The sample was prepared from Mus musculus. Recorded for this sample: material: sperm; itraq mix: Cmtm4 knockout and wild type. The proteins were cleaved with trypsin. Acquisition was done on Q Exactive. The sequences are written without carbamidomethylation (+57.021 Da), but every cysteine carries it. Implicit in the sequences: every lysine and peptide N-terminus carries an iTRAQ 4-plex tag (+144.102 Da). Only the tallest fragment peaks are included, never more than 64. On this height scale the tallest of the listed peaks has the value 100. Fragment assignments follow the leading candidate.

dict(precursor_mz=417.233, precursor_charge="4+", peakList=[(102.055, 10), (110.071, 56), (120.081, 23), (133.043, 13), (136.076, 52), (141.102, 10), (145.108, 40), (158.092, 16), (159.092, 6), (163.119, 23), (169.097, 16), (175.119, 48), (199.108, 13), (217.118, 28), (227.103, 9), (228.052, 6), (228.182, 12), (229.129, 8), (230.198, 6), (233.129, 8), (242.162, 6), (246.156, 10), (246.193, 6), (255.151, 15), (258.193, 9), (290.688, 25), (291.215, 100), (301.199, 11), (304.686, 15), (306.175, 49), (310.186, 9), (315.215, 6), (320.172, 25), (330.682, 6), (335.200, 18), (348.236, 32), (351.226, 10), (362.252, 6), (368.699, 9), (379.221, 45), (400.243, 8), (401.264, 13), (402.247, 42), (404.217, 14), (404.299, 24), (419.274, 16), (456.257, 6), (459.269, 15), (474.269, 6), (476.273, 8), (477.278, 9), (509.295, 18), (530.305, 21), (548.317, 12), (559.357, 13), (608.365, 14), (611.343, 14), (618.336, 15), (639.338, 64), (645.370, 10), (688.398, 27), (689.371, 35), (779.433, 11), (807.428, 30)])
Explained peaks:
mz,ion
291.215,y1 +K
419.274,y2 +Q
548.317,y3 +E
645.370,y4 +P
242.162,b1 +P
379.221,b2 +H
476.273,b3 +P
639.338,b4 +Y
320.172,b4²⁺
368.699,b5²⁺ +P
807.428,b6 +A
404.217,b6²⁺
401.264,y2-H2O
402.247,y2-NH3
530.305,y3-H2O
351.226,a2
611.343,a4
779.433,a6
141.102,int PA-CO
169.097,int PA
199.108,int TP
227.103,int PE
102.055,Imm-E
110.071,Imm-H
136.076,Imm-Y
145.108,tag ion
Candidate peptides: {"PHPYPALTPEQK": "99%"}
Formula: C72[13C]6H120N18[15N]2O20
Monoisotopic mass: 1664.9130 Da
Protein match: Fructose-bisphosphate aldolase A (Aldoa, P05064)
Species: Mus musculus
Neutral mass: 1664.903 Da
Order not fixed by the main ion series: L7-T8